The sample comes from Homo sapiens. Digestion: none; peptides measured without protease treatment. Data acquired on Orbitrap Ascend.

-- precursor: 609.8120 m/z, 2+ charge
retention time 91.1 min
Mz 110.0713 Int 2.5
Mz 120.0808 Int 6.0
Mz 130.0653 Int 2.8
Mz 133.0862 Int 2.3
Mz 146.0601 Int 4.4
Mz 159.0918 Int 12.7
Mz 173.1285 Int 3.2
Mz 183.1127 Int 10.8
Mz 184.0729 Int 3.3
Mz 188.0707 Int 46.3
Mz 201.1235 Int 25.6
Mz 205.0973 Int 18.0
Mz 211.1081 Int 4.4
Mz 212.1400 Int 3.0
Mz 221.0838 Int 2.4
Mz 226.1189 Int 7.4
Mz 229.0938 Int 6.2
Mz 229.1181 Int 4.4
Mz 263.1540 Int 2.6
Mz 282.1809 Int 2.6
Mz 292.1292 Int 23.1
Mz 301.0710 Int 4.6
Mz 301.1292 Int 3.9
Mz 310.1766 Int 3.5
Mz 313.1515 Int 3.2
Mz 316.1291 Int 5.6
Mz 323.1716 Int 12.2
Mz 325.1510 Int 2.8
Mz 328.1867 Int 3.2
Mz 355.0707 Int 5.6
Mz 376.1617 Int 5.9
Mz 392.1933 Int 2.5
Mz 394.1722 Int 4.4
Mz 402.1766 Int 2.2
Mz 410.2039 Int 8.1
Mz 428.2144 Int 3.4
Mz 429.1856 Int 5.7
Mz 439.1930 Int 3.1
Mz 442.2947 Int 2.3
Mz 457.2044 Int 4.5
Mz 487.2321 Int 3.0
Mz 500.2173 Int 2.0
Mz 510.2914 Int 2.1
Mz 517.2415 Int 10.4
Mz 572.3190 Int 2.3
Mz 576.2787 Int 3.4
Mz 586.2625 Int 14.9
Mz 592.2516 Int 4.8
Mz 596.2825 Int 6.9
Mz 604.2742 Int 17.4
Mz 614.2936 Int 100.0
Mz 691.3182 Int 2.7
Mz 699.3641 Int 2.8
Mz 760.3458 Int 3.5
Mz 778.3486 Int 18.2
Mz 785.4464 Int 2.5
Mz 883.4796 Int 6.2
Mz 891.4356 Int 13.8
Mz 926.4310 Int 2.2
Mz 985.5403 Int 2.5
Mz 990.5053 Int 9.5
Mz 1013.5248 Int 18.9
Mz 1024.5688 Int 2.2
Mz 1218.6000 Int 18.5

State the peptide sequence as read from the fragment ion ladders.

Converting the precursor at m/z 609.8120 (2+) to neutral mass gives 1217.609 Da.

y ladder, starting at 19.018 for water plus a proton, read from the C-terminus:
y1 205.0973: +186.0795 = W
y2 292.1292: +87.0319 = S
y3 429.1856: +137.0564 = H
y4 592.2516: +163.0660 = Y
y5 691.3182: +99.0666 = V
y6 778.3486: +87.0304 = S
y7 891.4356: +113.0870 = L/I
y8 990.5053: +99.0697 = V
The whole peptide (MH+) lies 228.11 above the last y ion, matching maybe D + L/I, or E + V, or M + P; order not shown

b ladder, read from the N-terminal end, beginning with a proton (1.007):
b2 229.1181: +228.1108 = maybe D + L/I, or E + V, or M + P; order not shown
b3 328.1867: +99.0686 = V

Putting the steps together: [gap 228.1108]VLSVYHSW. This is not a full sequence. Any L could be I.

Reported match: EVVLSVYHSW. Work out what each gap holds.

- EV: calculated 228.111, observed 228.1108
Total: 1217.608 Da calculated, 1217.609 Da from the precursor.

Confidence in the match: firm
Fragment annotation: a(2) at 201.1235; y(2) at 292.1292; y(6) at 778.3486; y(1) at 205.0973; y(7) at 891.4356; W immonium at 159.0918; y(8) at 990.5053; y(3) at 429.1856; y(4) at 592.2516; b(2)-H2O at 211.1081; b(2) at 229.1181; b(3)-H2O at 310.1766; y(6)-H2O at 760.3458; b(3) at 328.1867; SVYH internal at 487.2321; y(5) at 691.3182; H immonium at 110.0713; b(5)-H2O at 510.2914
Probable second peptide in the scan: EVNNFPPQSW (2+, m/z 609.28): b(4) at 457.2044; y(4) at 517.2415; b(5) at 604.2742; y(5) at 614.2936; b(8) at 926.4310